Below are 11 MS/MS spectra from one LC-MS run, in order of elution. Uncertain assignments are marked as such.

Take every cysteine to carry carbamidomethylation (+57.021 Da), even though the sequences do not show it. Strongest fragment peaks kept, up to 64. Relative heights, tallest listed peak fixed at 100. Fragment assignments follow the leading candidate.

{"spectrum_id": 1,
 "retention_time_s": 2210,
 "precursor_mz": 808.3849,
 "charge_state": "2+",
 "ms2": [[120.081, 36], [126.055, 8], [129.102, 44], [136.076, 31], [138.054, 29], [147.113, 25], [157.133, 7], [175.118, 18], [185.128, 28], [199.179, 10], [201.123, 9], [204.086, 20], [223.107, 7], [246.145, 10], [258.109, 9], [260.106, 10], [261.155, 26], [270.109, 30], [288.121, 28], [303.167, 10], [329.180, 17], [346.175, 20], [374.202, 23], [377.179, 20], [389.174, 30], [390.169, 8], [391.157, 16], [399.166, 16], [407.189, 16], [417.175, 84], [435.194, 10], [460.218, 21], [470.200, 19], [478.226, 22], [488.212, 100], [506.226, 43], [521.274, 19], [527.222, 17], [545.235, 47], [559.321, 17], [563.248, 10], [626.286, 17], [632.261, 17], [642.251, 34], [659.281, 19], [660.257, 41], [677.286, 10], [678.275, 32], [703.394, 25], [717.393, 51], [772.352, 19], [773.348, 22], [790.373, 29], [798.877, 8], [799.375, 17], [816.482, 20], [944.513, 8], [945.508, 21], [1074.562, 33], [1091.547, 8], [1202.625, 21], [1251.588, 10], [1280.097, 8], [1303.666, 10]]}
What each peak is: y1 +K (147.113) | y2 +N (261.155) | y5 +GIQ (559.321) | y7 +GT (717.393) | y9 +NI (944.513) | y10 +M[+15.9949] (1091.547) | y11 +C (1251.588) | y11^2 (626.286) | y1-18 (129.102) | b3-18 (346.175) | a2 (223.107) | precursor-18^2 (798.877) | precursor-17^2 (799.375) | Y immonium (136.076) | y9 13C (945.508)
Call: YSLCM[+15.9949]NIGTGIQNK selected as M+1
Confidence in the match: secure, 99%
Also possible: none

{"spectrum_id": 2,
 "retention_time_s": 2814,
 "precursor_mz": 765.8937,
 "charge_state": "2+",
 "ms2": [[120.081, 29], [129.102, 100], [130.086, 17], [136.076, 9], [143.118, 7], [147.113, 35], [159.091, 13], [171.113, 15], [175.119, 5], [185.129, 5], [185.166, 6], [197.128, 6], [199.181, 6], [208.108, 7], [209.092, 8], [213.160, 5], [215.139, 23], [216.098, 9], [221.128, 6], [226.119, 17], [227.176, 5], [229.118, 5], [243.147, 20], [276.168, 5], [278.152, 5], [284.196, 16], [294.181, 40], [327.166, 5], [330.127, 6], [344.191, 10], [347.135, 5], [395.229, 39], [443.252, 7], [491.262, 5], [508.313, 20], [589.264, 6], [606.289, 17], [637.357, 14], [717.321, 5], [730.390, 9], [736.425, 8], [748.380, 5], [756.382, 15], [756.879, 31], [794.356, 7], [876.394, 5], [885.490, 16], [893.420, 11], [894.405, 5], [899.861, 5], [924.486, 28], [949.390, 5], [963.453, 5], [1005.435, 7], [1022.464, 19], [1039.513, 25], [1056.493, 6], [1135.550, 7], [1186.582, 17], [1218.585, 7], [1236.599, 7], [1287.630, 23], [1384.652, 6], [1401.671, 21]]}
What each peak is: y1 +K (147.113) | y2 +F (294.181) | y3 +T (395.229) | y4 +I (508.313) | y5 +E (637.357) | y6 +V (736.425) | y8 +GM (924.486) | y9 +D (1039.513) | y10 +F (1186.582) | y11 +T (1287.630) | y12 +N (1401.671) | b2 +KN (243.147) | b3 +T (344.191) | b4 +F (491.262) | b5 +D (606.289) | b7 +GM (794.356) | b8 +V (893.420) | b9 +E (1022.464) | b10 +I (1135.550) | b11 +T (1236.599) | y1-18 (129.102) | y1-17 (130.086) | y12-17 (1384.652) | b2-17 (226.119) | b3-17 (327.166) | b5-17 (589.264) | b8-17 (876.394) | b9-17 (1005.435) | b11-18 (1218.585) | precursor-18^2 (756.382) | precursor-17^2 (756.879) | internal-IT-18 (197.128) | internal-IT (215.139) | internal-NT (216.098) | internal-VE (229.118) | internal-VEIT (443.252) | F immonium (120.081)
Call: KNTFDGMVEITFK selected as M+1
Confidence in the match: probable, 90%
Also possible: none

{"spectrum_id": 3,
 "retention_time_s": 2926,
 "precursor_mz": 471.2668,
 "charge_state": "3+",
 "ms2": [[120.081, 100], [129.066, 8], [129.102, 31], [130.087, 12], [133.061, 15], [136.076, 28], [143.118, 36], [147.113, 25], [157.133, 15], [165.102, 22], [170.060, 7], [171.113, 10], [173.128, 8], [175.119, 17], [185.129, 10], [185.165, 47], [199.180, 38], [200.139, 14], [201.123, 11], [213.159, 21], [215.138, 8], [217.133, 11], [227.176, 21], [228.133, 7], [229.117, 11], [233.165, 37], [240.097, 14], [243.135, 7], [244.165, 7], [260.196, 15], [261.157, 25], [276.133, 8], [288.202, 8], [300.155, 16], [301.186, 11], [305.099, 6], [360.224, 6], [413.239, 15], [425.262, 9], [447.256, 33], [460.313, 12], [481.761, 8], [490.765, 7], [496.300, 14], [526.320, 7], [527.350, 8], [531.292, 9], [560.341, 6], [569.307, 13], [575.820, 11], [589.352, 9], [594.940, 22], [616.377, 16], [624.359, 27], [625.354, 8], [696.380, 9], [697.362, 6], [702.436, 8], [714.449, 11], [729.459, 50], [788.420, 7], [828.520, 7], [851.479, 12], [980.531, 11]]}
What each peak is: y1 +R (175.119) | y2 +I (288.202) | y3 +H (425.262) | y4 +A (496.300) | y5 +Q (624.359) | y7 +NI (851.479) | y8 +E (980.531) | y8^2 (490.765) | y10^2 +GI (575.820) | b2 +LF (261.157) | y8-18^2 (481.761) | a2 (233.165) | internal-GIE (300.155) | F immonium (120.081)
Call: LFGIENIQAHIR selected as M+1
Confidence in the match: secure, 99%
Also possible: none

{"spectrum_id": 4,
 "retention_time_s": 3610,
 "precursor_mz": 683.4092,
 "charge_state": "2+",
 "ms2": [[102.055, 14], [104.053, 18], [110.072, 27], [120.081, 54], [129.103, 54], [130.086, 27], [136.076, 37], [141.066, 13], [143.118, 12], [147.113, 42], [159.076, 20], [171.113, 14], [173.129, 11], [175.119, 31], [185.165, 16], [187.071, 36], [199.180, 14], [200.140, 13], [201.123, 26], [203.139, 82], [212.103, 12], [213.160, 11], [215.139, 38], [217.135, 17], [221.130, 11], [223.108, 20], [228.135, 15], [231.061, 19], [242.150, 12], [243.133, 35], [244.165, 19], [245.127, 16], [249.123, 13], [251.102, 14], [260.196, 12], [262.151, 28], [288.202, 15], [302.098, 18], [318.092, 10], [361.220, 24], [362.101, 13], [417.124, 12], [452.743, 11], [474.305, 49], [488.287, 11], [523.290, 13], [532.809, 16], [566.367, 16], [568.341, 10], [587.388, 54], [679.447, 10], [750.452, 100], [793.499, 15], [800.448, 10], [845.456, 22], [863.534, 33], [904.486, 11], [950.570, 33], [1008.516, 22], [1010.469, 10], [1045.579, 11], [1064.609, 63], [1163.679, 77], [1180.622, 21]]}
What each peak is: y2 +IA (203.139) | y8 (800.448) | b5 (566.367) | b6 +L (679.447) | b7 +N (793.499) | b10 +VDG (1064.609) | b10^2 (532.809) | b11 +V (1163.679)
Call: KPNLILNVDGVIA
Confidence in the match: favoured, 75%
Also possible: none of these (outside chance, 25%)

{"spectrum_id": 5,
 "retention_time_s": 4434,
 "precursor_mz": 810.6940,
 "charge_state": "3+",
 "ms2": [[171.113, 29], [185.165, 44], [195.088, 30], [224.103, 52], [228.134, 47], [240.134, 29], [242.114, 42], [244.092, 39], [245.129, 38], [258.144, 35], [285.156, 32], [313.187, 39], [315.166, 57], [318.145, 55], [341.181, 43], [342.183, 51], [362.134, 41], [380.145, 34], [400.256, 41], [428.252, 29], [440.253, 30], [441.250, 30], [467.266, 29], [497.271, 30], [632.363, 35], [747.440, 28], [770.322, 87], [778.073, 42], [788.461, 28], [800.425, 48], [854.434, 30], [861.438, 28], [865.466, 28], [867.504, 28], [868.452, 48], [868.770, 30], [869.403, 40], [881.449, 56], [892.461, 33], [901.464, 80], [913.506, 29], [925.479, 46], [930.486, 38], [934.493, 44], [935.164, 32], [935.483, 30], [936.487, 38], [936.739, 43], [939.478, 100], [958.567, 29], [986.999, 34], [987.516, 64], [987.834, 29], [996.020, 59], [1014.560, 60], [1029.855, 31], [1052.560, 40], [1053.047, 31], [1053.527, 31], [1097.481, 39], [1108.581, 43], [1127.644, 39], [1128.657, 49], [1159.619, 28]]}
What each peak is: y6 (770.322) | y7 +V (869.403) | y9 +NN (1097.481) | y2-17 (245.129) | b3-18 (318.145)
Call: FSTMPFVFCDVNNVCNYASR selected as M+2
Confidence in the match: uncertain, 60%
Also possible: none of these (uncertain, 40%)

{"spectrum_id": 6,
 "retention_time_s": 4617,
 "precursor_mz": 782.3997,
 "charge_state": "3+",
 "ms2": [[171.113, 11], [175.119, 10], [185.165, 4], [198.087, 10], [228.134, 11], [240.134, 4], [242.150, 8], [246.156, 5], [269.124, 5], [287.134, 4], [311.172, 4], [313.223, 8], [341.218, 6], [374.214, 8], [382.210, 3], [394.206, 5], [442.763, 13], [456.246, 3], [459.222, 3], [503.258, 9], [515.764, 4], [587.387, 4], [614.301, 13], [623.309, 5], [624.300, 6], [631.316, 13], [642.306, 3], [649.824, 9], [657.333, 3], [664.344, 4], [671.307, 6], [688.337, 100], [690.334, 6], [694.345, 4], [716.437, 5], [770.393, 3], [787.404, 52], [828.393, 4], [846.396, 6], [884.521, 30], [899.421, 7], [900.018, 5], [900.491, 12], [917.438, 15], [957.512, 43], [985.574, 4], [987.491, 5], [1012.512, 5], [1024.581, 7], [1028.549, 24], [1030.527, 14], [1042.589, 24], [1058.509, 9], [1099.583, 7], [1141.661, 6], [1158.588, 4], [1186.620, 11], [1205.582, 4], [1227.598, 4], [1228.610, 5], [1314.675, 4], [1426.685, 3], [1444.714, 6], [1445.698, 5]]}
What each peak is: y1 +R (175.119) | y2 +A (246.156) | y3 +Q (374.214) | y4 +E (503.258) | y5 +Q (631.316) | y6 +G (688.337) | y7 +V (787.404) | y7^2 (394.206) | y8 +L (900.491) | y9 +G (957.512) | y10 +A (1028.549) | y11 +A (1099.583) | y12 +S (1186.620) | y13 +Q (1314.675) | b2 +GL (171.113) | b3 +G (228.134) | b4 +L (341.218) | b5 +D (456.246) | b7 +DA (642.306) | b9 +GF (846.396) | b10 +A (917.438) | b11 +I (1030.527) | b12 +Q (1158.588) | b16 (1444.714) | y6-17 (671.307) | b7-18 (624.300) | b9-18 (828.393) | b10-18 (899.421) | b11-18 (1012.512) | b13-18 (1227.598) | b16-18 (1426.685) | a4 (313.223) | internal-IQ (242.150) | internal-QSA-18 (269.124) | internal-QSA (287.134) | b13-18 13C (1228.610)
Call: GLGLDDAGFAIQSAAGLVGQEQAR selected as M+1
Confidence in the match: secure, 99%
Also possible: none

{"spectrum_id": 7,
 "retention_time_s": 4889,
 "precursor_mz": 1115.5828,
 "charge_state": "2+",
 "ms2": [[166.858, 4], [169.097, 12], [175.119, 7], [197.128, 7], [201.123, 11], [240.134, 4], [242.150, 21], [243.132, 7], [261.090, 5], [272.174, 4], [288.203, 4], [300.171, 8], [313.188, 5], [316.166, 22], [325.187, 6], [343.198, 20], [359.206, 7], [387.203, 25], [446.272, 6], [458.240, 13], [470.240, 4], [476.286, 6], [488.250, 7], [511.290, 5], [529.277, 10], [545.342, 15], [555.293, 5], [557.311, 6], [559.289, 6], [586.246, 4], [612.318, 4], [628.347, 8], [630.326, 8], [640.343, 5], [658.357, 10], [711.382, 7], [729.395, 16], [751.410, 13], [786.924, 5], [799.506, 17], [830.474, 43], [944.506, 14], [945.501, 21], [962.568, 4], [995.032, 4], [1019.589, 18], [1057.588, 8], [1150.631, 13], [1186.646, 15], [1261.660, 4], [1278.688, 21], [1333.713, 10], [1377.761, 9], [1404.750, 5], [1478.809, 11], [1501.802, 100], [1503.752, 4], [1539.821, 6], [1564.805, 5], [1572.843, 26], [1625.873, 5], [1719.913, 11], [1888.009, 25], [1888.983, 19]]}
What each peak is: y1 +R (175.119) | y4 +TVT (476.286) | y7 +PIL (799.506) | y8 +Y (962.568) | y9 +G (1019.589) | y10 +M (1150.631) | y11 +Q (1278.688) | y12 +V (1377.761) | y13 +T (1478.809) | y14 +F (1625.873) | b2 +EL (243.132) | y11-17 (1261.660)
Call: ELMETFTVQMGYPILTVTR selected as M+1
Confidence in the match: probable, 90%
Also possible: none

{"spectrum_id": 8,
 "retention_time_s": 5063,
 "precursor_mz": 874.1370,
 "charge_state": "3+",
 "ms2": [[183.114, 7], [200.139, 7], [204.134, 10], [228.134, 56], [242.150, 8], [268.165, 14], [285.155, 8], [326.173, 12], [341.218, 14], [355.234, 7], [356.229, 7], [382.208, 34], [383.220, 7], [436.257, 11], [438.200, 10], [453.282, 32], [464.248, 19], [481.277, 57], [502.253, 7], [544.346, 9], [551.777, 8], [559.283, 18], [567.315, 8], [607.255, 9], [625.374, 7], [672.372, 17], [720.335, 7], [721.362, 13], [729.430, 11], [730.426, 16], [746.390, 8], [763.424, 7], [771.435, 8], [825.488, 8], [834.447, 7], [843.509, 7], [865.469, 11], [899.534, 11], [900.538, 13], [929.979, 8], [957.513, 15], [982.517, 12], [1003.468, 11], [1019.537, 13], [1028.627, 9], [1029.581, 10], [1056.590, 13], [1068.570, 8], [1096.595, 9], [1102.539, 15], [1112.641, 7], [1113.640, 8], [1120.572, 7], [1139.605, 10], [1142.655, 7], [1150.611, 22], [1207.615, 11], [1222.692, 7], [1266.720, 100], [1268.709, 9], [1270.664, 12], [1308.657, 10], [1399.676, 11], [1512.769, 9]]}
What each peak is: y5 (625.374) | y7 +SI (825.488) | y9 +NE (1068.570) | y10 +A (1139.605) | y11 +M (1270.664) | y12 +E (1399.676) | y13 +L (1512.769) | y19^2 (1096.595) | b2 +IN (228.134) | b3 +L (341.218) | y17-18^2 (982.517) | a2 (200.139)
Call: INLSPIDIQLLEMANESIIDLHK selected as M+1
Confidence in the match: favoured, 80%
Also possible: INLSPIDIQ[+0.9840]LLEMANESIIDLHK (outside chance, 10%)

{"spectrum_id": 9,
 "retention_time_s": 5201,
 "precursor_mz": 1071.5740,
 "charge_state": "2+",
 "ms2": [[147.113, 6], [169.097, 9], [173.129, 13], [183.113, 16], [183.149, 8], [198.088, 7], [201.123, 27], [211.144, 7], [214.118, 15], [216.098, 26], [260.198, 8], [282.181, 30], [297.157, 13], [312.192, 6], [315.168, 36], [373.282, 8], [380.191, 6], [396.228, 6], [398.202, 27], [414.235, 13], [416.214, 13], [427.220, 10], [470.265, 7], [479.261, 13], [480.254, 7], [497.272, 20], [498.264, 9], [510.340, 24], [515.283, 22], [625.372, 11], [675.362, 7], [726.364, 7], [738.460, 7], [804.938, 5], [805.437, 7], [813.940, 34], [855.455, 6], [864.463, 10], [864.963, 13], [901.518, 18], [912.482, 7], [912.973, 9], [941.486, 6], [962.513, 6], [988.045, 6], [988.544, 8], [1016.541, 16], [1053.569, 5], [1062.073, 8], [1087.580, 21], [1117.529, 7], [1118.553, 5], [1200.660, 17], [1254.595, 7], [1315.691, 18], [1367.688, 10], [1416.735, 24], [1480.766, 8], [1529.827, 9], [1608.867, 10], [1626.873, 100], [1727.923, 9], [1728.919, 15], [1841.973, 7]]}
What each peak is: y1 +K (147.113) | y2 +L (260.198) | y3 +L (373.282) | y4 +H (510.340) | y5 +D (625.372) | y6 +L (738.460) | y7 +Y (901.518) | y8 +D (1016.541) | y9 +A (1087.580) | y10 +L (1200.660) | y11 +D (1315.691) | y12 +T (1416.735) | y13 +L (1529.827) | y14 +P (1626.873) | y14^2 (813.940) | y15 +T (1727.923) | y15^2 (864.463) | y16 +N (1841.973) | b2 +VT (201.123) | b4 +VN (414.235) | b5 +T (515.283) | b9 (941.486) | y14-18 (1608.867) | y14-18^2 (804.938) | y14-17^2 (805.437) | y15-18^2 (855.455) | y16-18^2 (912.482) | y16-17^2 (912.973) | y17-17^2 (962.513) | b2-18 (183.113) | b3-18 (282.181) | b4-18 (396.228) | b5-18 (497.272) | a2 (173.129) | precursor-18^2 (1062.073) | internal-PL-28 (183.149) | internal-NT-18 (198.088) | internal-PL (211.144) | internal-VN (214.118) | internal-NT (216.098) | internal-TVN-18 (297.157) | internal-TPL (312.192) | internal-TVN (315.168) | internal-TVNT (416.214) | internal-PLTD (427.220) | internal-LDHL (479.261) | y15^2 13C (864.963) | y15 13C (1728.919)
Call: VTVNTPLTDLADYLDHLLK selected as M+1
Confidence in the match: secure, 99%
Also possible: none

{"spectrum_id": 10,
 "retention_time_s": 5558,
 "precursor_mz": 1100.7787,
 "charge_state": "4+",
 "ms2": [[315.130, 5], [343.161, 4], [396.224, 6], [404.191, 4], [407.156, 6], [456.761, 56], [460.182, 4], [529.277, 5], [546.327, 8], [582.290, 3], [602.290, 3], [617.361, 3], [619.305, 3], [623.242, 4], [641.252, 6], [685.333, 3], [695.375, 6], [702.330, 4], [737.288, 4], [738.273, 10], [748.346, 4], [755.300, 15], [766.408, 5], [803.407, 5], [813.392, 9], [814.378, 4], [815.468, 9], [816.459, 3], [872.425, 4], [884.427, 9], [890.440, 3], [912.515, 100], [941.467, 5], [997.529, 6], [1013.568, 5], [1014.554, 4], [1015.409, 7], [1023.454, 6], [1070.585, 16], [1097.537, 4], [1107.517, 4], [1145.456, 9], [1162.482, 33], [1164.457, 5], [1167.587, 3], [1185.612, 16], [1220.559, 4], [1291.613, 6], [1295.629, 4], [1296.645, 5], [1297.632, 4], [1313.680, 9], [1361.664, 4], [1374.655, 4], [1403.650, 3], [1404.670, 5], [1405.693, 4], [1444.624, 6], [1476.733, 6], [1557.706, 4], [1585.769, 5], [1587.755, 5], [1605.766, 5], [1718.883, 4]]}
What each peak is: y5 (546.327) | y6 +A (617.361) | y8 +PT (815.468) | y9 +P (912.515) | y9^2 (456.761) | y10 +T (1013.568) | y11 +G (1070.585) | y12 +D (1185.612) | y13 +Q (1313.680) | y14 +Y (1476.733) | y15 +E (1605.766) | y15^2 (803.407) | y16 +I (1718.883) | b3 +EGQ (315.130) | b5 +YY (641.252) | b6 +N (755.300) | b8 +PY (1015.409) | b9 +F (1162.482) | b13 (1444.624) | b14 +I (1557.706) | y12-18 (1167.587) | y13-17 (1296.645) | y15-18 (1587.755) | y24-17^2 (1295.629) | b4-18 (460.182) | b5-18 (623.242) | b6-18 (737.288) | b6-17 (738.273) | b9-17 (1145.456) | internal-NEV (343.161) | internal-PGGAI (396.224) | internal-YNE (407.156) | internal-PPTASQ (582.290)
Call: EGQYYNPYFPGGAISM[+15.9949]AQALYNEVIEYQDGTPPTASQIAK selected as M+2
Confidence in the match: favoured, 80%
Also possible: EGQYYNPYFPGGAISM[+15.9949]AQALYN[+0.9840]EVIEYQDGTPPTASQIAK selected as M+1 (outside chance, 5%); none of these (outside chance, 15%)

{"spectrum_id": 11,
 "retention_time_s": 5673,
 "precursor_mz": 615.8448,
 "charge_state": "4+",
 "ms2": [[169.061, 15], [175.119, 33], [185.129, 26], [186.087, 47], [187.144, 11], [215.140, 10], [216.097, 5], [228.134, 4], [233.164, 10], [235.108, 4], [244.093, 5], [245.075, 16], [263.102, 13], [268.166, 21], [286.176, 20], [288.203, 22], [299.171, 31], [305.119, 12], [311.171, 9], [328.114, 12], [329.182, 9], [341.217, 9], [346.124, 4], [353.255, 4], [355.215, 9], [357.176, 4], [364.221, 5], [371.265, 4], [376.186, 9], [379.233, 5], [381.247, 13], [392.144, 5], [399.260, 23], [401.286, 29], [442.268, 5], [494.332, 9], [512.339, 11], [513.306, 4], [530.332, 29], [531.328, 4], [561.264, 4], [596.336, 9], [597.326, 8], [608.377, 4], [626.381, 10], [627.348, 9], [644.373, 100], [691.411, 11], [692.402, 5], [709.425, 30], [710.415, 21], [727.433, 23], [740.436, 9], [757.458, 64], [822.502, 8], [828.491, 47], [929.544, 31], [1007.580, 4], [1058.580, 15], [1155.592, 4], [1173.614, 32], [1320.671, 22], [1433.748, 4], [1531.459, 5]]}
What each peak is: y1 +R (175.119) | y2 +I (288.203) | y3 +L (401.286) | y4 +E (530.332) | y5 +N (644.373) | y6 +L (757.458) | y6^2 (379.233) | y7 +A (828.491) | y8 +T (929.544) | y9 +E (1058.580) | y10 +D (1173.614) | y11 +F (1320.671) | y12 +L (1433.748) | b2 +IA (185.129) | b3 +T (286.176) | b4 +I (399.260) | b5 +L (512.339) | b6 +N (626.381) | b7 +T (727.433) | y4-17 (513.306) | y5-17 (627.348) | y6-17 (740.436) | y10-18 (1155.592) | b3-18 (268.166) | b4-18 (381.247) | b5-18 (494.332) | b6-18 (608.377) | b7-18 (709.425) | b7-17 (710.415) | b8-18 (822.502) | b10-18 (1007.580) | a4 (371.265) | internal-GQ (186.087) | internal-TI-28 (187.144) | internal-TI (215.140) | internal-NT (216.097) | internal-LN (228.134) | internal-FD-28 (235.108) | internal-NE (244.093) | internal-DE (245.075) | internal-FD (263.102) | internal-IGQ (299.171) | internal-LNT-18 (311.171) | internal-DET-18 (328.114) | internal-LNT (329.182) | internal-ILN (341.217) | internal-DET (346.124) | internal-LNE (357.176) | internal-LFD (376.186) | internal-FDE (392.144) | internal-TILN (442.268)
Call: IATILNTIGQLFDETALNELIR selected as M+2
Confidence in the match: secure, 99%
Also possible: none

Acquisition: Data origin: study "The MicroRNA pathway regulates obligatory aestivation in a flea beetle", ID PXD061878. The sample derives from Psylliodes chrysocephalus. Experimental condition: material: whole body, adult females (pool of 4). Digested with trypsin. The measurements used Q Exactive as the mass spectrometer and HCD for fragmentation.